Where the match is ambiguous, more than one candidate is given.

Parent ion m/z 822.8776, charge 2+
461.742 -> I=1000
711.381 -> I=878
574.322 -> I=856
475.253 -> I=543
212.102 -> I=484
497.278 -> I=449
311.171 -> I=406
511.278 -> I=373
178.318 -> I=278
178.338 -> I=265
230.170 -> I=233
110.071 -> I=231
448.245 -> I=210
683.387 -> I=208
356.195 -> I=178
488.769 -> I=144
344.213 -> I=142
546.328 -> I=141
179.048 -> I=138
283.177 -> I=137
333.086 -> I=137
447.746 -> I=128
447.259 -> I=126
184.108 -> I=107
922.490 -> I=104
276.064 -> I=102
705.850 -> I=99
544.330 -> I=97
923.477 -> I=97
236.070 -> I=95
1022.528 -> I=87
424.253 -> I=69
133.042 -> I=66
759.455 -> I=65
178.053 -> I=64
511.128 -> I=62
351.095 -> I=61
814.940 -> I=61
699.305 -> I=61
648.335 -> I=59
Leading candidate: [+229.1629]-NMVHPNVIC[+57.0215]DGC[+57.0215] - 99%
Modified residues: a TMT 6/10/11-plex tag on the N-terminus, carbamidomethylation on C9 and carbamidomethylation on C12
Mass error: -0.9 ppm
Intensity explained: 71%
Bond coverage: 10 of 11
From protein: Sequestosome-1 (SQSTM1, Q13501)
Termini: one end was not made by the enzyme
Order not shown by the fragments: P5-N6
Fragment annotation:
179.048	y1
236.070	y2
351.095	y3
511.128	y4
344.213	b1
475.253	b2
574.322	b3
711.381	b4
461.742	b6²⁺
511.278	b7²⁺
333.086	y3-H2O
447.259	a2
546.328	a3
683.387	a4
184.108	internal-PN-CO
212.102	internal-PN
276.064	internal-C[+57.0215]D
311.171	internal-PNV
424.253	internal-PNVI
110.071	imm(H)
133.042	imm(C(cam))
230.170	cleaved tag

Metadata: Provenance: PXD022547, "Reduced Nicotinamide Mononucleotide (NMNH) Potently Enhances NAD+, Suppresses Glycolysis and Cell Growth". Sample organism: Homo sapiens. The protein sample was treated with trypsin for digestion. The instrument in this experiment was Orbitrap Fusion Lumos; ions were fragmented by HCD.